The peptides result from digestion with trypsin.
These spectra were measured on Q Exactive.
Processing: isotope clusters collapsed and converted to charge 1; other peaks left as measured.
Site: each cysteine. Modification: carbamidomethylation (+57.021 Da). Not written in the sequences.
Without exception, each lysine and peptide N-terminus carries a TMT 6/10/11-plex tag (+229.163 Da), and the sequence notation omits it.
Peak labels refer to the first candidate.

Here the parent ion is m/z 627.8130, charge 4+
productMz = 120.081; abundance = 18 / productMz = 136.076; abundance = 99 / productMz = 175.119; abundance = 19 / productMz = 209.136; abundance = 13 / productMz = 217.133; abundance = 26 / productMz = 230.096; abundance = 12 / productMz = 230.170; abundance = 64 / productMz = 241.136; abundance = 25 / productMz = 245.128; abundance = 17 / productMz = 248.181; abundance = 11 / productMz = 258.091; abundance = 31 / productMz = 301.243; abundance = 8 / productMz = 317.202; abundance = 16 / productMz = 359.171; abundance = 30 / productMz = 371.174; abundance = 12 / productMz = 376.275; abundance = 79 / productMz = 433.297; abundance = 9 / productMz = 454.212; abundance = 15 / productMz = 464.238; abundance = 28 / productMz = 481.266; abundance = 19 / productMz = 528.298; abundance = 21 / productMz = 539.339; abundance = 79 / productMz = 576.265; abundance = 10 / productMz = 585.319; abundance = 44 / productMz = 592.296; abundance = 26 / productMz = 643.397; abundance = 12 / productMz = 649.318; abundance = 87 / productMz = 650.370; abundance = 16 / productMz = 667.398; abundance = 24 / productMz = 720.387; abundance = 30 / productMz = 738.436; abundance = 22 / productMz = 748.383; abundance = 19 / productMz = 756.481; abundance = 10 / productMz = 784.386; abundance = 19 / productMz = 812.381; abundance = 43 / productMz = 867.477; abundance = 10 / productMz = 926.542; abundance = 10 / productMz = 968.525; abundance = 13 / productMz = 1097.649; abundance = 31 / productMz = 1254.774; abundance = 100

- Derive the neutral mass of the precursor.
  Evaluating 4 × (m/z − 1.00728) gives 2507.223 Da.

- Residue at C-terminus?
  Lysine (K)

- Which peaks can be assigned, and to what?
  376.275 = y1 +K, 539.339 = y2 +Y, 667.398 = y3 +Q, 738.436 = y4 +A, 867.477 = y5 +E, 968.525 = y6 +T, 317.202 = b1 +S, 464.238 = b2 +M(+15.99), 592.296 = b3 +Q, 649.318 = b4 +G, 812.381 = b5 +Y, 650.370 = y3-17, 528.298 = b3-64, 585.319 = b4-64, 748.383 = b5-64, 784.386 = a5, 217.133 = internal-PF-28, 230.096 = internal-PC-28, 245.128 = internal-PF, 258.091 = internal-PC, 359.171 = internal-PFN, 371.174 = internal-PCL, 120.081 = immonium F, 136.076 = immonium Y, 230.170 = cleaved tag

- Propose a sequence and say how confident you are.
  SM(+15.99)QGYPFNPCLTEAQYK
Certainty: high

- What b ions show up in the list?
  b1, b2, b3, b4 and b5.